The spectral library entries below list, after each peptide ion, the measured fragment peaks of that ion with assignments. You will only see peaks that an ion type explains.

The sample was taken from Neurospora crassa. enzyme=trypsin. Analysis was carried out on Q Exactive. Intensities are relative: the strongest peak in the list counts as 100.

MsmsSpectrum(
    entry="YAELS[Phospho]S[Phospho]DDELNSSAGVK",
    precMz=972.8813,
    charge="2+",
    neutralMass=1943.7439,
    peakList=[(101.0720, 8, "int AG-28"), (129.0660, 8, "int AG"), (129.1030, 55, "y1-18"), (130.0870, 28, "y1-17"), (136.0760, 73, "imm Y"), (147.1130, 49, "y1"), (157.0970, 15, "int GV"), (173.0930, 17, "int AE-28"), (201.0870, 41, "int AE"), (207.1130, 88, "a2"), (216.0980, 8, "int SAG"), (235.1080, 100, "b2"), (246.1810, 9, "y2"), (303.2050, 31, "y3"), (364.1520, 59, "b3"), (374.2400, 24, "y4"), (461.2740, 15, "y5"), (531.2830, 17, "y6-17"), (548.3100, 29, "y6"), (662.3480, 57, "y7"), (775.4420, 28, "y8"), (904.4700, 17, "y9")]
)
Estimated confidence: firm

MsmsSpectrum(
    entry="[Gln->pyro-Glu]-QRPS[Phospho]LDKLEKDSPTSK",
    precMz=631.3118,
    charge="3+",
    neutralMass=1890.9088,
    peakList=[(101.0710, 13, "imm Q"), (102.0560, 12, "imm E"), (112.0870, 10, "imm R-17"), (129.1030, 100, "y1-18"), (130.0870, 20, "y1-17"), (147.1130, 26, "y1"), (216.1340, 9, "y2-18"), (234.1450, 15, "y2"), (268.1420, 19, "b2"), (414.2400, 9, "y4-18"), (432.2460, 7, "y4"), (452.2620, 12, "b8-98(2+)"), (519.2720, 16, "y5"), (598.6530, 20, "parent-98(3+)"), (634.3050, 9, "y6"), (662.3270, 20, "b6-98"), (762.4080, 8, "y7"), (790.4170, 11, "b7-98"), (891.4480, 8, "y8")]
)
Estimated confidence: firm